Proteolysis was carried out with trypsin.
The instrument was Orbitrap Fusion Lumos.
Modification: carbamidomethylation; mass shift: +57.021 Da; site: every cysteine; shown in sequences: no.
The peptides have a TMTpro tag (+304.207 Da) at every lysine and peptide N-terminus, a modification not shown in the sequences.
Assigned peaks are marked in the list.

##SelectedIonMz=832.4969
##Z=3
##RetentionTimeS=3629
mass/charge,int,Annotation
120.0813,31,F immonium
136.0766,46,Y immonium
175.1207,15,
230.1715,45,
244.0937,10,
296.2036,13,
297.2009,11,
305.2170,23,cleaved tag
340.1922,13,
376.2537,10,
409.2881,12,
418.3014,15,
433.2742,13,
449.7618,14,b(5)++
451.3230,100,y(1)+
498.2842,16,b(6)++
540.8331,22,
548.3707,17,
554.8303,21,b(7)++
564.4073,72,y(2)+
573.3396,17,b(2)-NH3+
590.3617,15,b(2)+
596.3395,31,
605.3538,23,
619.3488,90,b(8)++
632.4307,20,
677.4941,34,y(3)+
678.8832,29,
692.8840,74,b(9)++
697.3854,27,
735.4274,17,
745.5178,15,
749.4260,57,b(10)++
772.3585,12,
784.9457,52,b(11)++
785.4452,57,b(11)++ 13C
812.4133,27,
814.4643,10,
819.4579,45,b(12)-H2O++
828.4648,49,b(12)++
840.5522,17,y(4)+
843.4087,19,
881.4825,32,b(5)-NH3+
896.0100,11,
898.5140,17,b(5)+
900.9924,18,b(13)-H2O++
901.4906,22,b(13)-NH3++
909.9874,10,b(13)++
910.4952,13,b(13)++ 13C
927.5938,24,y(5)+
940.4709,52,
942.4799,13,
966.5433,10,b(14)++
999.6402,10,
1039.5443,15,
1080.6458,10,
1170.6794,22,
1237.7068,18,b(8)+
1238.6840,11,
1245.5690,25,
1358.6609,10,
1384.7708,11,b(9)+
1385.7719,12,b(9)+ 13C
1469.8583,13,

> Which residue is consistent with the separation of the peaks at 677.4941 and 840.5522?
A difference of 163.0581 is observed; it matches tyrosine (Y), residue mass 163.0633.

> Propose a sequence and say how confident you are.
  ERPPNPIEFLASYLLK, 90%
Probable second peptide in the scan: AGYTDQVVIGMDVAASEFYR (3+, m/z 832.75): y(1)+ 175.1207, b(2)+ 433.2742, b(3)+ 596.3395, b(4)+ 697.3854, b(5)+ 812.4133, y(7)+ 843.4087, b(6)+ 940.4709, y(8)+ 942.4799, b(7)+ 1039.5443, y(11)+ 1245.5690